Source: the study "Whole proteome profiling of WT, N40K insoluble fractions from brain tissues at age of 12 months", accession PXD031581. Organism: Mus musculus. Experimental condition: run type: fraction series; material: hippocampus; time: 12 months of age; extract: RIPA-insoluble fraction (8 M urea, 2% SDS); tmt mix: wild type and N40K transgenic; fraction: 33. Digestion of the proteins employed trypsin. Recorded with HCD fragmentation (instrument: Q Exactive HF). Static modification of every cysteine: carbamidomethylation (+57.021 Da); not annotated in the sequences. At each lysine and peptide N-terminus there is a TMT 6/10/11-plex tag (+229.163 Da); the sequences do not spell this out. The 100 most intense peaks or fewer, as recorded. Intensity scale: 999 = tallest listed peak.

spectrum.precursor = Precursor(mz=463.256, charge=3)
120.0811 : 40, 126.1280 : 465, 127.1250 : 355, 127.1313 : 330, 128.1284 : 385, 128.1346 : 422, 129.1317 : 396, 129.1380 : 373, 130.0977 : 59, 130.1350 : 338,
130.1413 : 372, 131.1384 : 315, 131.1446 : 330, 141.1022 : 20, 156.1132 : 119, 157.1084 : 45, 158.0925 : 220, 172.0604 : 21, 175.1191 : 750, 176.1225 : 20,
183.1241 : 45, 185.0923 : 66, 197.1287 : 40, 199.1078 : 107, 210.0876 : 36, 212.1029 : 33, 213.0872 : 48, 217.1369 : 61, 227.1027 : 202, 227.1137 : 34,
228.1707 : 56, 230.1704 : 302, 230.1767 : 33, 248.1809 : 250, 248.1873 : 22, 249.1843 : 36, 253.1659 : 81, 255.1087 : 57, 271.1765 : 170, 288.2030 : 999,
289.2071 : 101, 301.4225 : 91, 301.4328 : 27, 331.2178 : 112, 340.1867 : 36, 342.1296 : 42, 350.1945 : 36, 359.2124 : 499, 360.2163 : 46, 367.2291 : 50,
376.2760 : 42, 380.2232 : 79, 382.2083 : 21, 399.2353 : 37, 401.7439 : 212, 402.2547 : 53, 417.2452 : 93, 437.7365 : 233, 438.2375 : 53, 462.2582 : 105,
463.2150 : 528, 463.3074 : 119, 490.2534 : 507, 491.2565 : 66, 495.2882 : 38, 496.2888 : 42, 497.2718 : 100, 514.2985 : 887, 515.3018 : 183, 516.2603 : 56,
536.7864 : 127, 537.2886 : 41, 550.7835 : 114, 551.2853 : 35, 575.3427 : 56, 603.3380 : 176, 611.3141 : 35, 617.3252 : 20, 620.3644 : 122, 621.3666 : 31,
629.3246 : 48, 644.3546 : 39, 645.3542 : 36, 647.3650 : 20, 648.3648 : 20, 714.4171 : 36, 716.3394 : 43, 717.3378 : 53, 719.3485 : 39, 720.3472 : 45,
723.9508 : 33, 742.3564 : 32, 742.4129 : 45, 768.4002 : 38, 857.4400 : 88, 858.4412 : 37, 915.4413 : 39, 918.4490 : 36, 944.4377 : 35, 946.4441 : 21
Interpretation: EMLRDPELR
How sure: 0.99
Modified residues: only the fixed ones; Chemical formula: C56[13C]4H103N16[15N]O18S; Calculated mass: 1386.7492 Da; Intensity explained: 77%; Cleavages seen: 8 of 8; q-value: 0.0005; Protein match: Serine/threonine-protein kinase MRCK beta (Cdc42bpb, Q7TT50); Taxon: Mus musculus; Residues the ladder does not order: none
Ions assigned:
175.1191,y1 +R
288.2030,y2 +L
417.2452,y3 +E
514.2985,y4 +P
629.3246,y5 +D
359.2124,b1 +E
490.2534,b2 +M
603.3380,b3 +L
380.2232,b4^2 +R
437.7365,b5^2 +D
550.7835,b7^2 +PE
157.1084,y1-H2O
158.0925,y1-NH3
271.1765,y2-NH3
399.2353,y3-H2O
496.2888,y4-H2O
497.2718,y4-NH3
611.3141,y5-H2O
768.4002,y6-NH3
742.4129,b4-NH3
857.4400,b5-NH3
331.2178,a1
575.3427,a3
185.0923,DP-CO internal
199.1078,PE-CO internal
213.0872,DP internal
227.1027,PE internal
340.1867,PEL internal
342.1296,DPE internal
516.2603,MLRD internal
230.1704,cleaved tag
126.1280,reporter
127.1250,reporter
127.1313,reporter
128.1284,reporter
128.1346,reporter
129.1317,reporter
129.1380,reporter
130.1350,reporter
130.1413,reporter
131.1384,reporter
131.1446,reporter
176.1225,y1 13C
289.2071,y2 13C
360.2163,b1 13C
438.2375,b5^2 13C
491.2565,b2 13C
515.3018,y4 13C
551.2853,b7^2 13C
858.4412,b5-NH3 13C